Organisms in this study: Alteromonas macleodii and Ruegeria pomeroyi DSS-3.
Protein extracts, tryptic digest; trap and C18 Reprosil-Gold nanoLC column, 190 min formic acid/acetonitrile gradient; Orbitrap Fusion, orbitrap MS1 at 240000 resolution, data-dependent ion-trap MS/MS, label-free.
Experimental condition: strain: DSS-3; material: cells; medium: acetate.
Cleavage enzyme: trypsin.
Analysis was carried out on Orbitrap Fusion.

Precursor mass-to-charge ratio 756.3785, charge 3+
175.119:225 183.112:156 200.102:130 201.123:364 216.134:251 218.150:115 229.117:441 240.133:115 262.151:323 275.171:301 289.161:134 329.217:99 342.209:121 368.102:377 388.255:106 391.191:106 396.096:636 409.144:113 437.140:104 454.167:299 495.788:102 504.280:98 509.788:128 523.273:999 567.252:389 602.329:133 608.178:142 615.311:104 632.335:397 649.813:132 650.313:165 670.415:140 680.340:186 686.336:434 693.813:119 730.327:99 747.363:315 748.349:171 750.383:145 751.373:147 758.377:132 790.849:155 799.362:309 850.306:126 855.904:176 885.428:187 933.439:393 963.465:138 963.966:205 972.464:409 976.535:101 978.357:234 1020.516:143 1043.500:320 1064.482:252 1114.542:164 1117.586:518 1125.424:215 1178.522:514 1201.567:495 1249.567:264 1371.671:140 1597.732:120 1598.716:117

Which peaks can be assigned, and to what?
[(175.12, "y1"), (201.12, "a2"), (229.12, "b2"), (262.15, "y2"), (329.22, "internal-LSK"), (391.19, "y3"), (504.28, "y4"), (509.79, "b9++"), (602.33, "b11++"), (615.31, "y5-NH3"), (632.34, "y5"), (670.42, "b6"), (680.34, "y17+++"), (693.81, "y11++"), (730.33, "y6-NH3"), (747.36, "y6"), (750.38, "p-H2O+++"), (790.85, "y13-NH3++"), (799.36, "y13++"), (855.90, "y14++"), (933.44, "y7"), (963.47, "y16++"), (963.97, "y16++ isotope"), (1064.48, "y8"), (1178.52, "y9"), (1249.57, "y10"), (1597.73, "y13")]

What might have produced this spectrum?
LDLSKLPNHANMWDQIESR (secure, 99%)